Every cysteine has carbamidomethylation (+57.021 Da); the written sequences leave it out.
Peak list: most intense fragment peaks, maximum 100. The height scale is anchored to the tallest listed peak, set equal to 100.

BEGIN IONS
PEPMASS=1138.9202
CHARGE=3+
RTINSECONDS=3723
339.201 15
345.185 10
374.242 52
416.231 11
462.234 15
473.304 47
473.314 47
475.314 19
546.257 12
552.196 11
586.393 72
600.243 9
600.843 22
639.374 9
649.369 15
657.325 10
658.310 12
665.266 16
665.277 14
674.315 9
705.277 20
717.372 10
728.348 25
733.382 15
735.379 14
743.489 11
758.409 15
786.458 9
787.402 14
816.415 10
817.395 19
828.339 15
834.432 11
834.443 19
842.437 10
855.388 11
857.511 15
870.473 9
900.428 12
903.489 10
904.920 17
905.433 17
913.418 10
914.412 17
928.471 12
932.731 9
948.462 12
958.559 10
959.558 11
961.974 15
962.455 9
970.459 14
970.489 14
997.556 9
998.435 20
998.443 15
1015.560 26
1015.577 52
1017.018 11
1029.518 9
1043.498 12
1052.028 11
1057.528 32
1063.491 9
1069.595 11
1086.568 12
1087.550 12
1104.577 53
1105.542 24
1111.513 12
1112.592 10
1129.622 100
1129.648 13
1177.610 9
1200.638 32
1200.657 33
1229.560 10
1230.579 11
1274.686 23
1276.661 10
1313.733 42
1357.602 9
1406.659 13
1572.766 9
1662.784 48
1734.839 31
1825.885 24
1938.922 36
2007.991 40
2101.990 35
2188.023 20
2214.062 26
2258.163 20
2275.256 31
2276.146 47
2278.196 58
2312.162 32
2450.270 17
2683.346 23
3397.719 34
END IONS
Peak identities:
374.242 y3 +LNK
473.304 y4 +V
586.393 y5 +I
857.511 y8 +DGV
958.559 y9 +T
1015.577 y10 +G
1129.622 y11 +N
1200.657 y12 +A
600.843 y12++
1313.733 y13 +L
462.234 b4
733.382 b7 +TGL
834.432 b8 +T
948.462 b9 +N
1104.577 b11 +GV
1274.686 b13 +AV
1662.784 b16 +NNC
1825.885 b17 +Y
1938.922 b18 +L
2101.990 b19 +Y
997.556 y10-H2O
1112.592 y11-NH3
786.458 y15-H2O++
2450.270 y23-NH3
546.257 b5-NH3
816.415 b8-H2O
817.395 b8-NH3
1086.568 b11-H2O
1087.550 b11-NH3
959.558 y9 isotope
Top hit: VFSQTGLTNGVAVNNCYLYLANGTDGVIVLNK
Confidence: confident, 99%
Precursor error: +2.9 ppm
Share of listed intensity explained: 41%
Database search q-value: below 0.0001
Stretches of unproven order: V1-Q4, T5-L7, G10-V11, A12-V13, N14-C16, D25-V27, L30-K32

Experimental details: This one is from Chryseobacterium nematophagum. Conditions of this sample: material: culture supernatant (secreted proteins); genotype: wild type; time: overnight culture; extract: TCA precipitation. Protease: trypsin. Tandem mass spectra were obtained on timsTOF HT.